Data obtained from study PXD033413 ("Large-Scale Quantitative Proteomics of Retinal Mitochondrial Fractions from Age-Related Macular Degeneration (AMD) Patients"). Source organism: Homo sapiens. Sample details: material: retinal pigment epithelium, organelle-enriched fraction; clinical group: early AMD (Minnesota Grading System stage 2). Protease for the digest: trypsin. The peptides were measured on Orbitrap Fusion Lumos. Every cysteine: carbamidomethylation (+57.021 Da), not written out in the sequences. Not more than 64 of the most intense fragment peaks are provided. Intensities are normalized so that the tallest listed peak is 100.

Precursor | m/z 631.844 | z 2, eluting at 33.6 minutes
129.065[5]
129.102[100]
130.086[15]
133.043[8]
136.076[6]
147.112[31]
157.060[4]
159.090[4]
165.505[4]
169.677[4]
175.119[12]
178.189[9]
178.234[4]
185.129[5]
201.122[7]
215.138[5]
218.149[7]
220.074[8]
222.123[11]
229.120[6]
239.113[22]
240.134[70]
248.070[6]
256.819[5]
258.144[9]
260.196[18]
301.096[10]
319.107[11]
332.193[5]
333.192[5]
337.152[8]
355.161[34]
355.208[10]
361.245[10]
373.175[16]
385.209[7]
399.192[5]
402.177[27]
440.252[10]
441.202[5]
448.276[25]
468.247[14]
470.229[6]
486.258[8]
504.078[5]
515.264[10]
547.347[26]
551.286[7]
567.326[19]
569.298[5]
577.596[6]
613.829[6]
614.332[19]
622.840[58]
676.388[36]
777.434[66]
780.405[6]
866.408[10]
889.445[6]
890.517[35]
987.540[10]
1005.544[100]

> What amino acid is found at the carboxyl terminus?
Lysine (K)

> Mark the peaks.
147.112 = y1+ +K | 260.196 = y2+ +L | 361.245 = y3+ +T | 448.276 = y4+ +S | 547.347 = y5+ +V | 676.388 = y6+ +E | 777.434 = y7+ +T | 890.517 = y8+ +L | 1005.544 = y9+ +D | 567.326 = y10++ +K | 258.144 = b2+ +EK | 373.175 = b3+ +D | 486.258 = b4+ +L | 129.102 = y1-H2O+ | 130.086 = y1-NH3+ | 987.540 = y9-H2O+ | 240.134 = b2-H2O+ | 355.161 = b3-H2O+ | 468.247 = b4-H2O+ | 569.298 = b5-H2O+ | 622.840 = precursor-H2O++ | 201.122 = internal-DL-CO | 215.138 = internal-LT | 229.120 = internal-DL

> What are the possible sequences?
{"EKDLTEVSTLK": "secure, 99%"}

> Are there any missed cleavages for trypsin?
No cut occurred after K2, so the count is 1.

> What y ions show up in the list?
y1, y2, y3, y4, y5, y6, y7, y8, y9 and y10.

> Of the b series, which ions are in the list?
b2, b3 and b4.